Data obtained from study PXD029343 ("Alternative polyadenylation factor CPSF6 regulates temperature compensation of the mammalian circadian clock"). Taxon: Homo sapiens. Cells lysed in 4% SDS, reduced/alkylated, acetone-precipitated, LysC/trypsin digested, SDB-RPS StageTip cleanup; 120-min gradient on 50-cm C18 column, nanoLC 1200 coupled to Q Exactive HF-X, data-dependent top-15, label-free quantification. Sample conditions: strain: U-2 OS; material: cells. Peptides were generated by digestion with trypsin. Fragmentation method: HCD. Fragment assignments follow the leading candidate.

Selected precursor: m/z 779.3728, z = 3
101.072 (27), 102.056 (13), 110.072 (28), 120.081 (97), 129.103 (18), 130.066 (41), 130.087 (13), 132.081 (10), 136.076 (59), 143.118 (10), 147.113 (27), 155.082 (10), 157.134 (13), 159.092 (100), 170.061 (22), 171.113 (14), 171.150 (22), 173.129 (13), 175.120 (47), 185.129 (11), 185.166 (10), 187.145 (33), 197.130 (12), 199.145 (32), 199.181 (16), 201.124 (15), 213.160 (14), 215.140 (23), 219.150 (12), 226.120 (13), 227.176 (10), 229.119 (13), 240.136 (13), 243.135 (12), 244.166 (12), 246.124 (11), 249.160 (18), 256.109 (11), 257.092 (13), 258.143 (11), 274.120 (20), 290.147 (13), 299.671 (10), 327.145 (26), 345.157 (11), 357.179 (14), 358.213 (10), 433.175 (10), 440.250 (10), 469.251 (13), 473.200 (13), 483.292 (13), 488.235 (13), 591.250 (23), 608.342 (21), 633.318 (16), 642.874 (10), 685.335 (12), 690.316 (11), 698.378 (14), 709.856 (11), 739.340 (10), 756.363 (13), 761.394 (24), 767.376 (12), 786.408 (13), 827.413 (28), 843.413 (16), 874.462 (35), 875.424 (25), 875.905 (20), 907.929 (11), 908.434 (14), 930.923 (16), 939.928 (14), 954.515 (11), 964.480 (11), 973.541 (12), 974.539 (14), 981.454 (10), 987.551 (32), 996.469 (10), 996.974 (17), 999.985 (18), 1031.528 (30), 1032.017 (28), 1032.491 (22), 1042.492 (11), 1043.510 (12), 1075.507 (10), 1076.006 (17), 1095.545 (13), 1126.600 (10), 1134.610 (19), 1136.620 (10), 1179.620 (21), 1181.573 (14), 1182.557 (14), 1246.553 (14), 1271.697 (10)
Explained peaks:
y1 175.120
y2 290.147
y5 633.318
y7 874.462
y8 987.551
y9 1134.610
y10 1271.697
y11^2+ 709.856
y12^2+ 767.376
y14^2+ 875.424
y15^2+ 939.928
y16^2+ 996.469
y18^2+ 1075.507
b2 274.120
b3 345.157
y14-64^2+ 843.413
y15-64^2+ 907.929
y15-18^2+ 930.923
y16-64^2+ 964.480
y18-64^2+ 1043.510
b2-18 256.109
b3-18 327.145
a2 246.124
imm. Q 101.072
imm. E 102.056
imm. H 110.072
imm. F 120.081
imm. W 159.092
y15-64^2+ 13C 908.434
y16^2+ 13C 996.974
y18^2+ 13C 1076.006
Putative peptide: WSALESEDM[Oxidation]HFILQTLEDR (0.99)
Modified residues: oxidation on M9; Calculated monoisotopic mass: 2335.0791 Da; Precursor mass error: +7.5 ppm; Backbone bonds with an ion: 14 of 18; Protein: Ribonuclease P protein subunit p38 (RPP38, P78345); Residues: 33-51; Organism: Homo sapiens; Measured neutral mass: 2335.097 Da